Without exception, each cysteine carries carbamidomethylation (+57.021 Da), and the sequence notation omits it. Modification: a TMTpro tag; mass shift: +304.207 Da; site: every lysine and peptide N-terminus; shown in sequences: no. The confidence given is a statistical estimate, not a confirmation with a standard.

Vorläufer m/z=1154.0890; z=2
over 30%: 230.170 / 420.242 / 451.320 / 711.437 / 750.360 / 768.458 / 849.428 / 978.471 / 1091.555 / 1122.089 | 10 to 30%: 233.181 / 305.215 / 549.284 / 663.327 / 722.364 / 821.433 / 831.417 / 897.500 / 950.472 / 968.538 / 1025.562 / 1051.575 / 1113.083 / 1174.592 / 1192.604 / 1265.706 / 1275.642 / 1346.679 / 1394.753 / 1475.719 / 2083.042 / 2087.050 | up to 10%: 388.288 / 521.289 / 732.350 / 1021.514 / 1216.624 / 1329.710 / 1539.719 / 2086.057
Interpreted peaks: 768.458 is y4, 978.471 is b6, 451.320 is y1, 1122.089 is parent-CH4SO 2+, 711.437 is y3, 420.242 is b1, 1091.555 is b7, 750.360 is b4, 849.428 is b5, 968.538 is y6, 663.327 is b3, 897.500 is y5, 1192.604 is b8, 305.215 is cleaved tag, 1051.575 is y7-CH4SO, 821.433 is a5, 549.284 is b2, 1475.719 is b11-CH4SO, 1394.753 is y10-CH4SO, 1174.592 is b8-H2O, 831.417 is b5-H2O, 722.364 is a4, 1346.679 is b10-CH4SO, 1275.642 is b9-CH4SO, 1265.706 is y9-CH4SO, 950.472 is a6, 732.350 is b4-H2O, 1216.624 is y8, 1539.719 is b11, 1329.710 is y9, 521.289 is a2
Rank 1: DENSVELTM[Oxidation]AEGPYK
Certainty: high
Modifications: oxidation on M9
Theoretical neutral mass: 2306.1597 Da
Matched intensity: 88%
Protein match: Neutral alpha-glucosidase AB (GANAB, Q14697)
Position in protein: 134-148

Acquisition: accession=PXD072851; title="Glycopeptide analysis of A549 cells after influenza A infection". The sample: organism: Homo sapiens; influenza A virus; strain: A549; material: cells; fraction: F13. The proteins were cleaved with trypsin. Spectra were acquired by HCD fragmentation.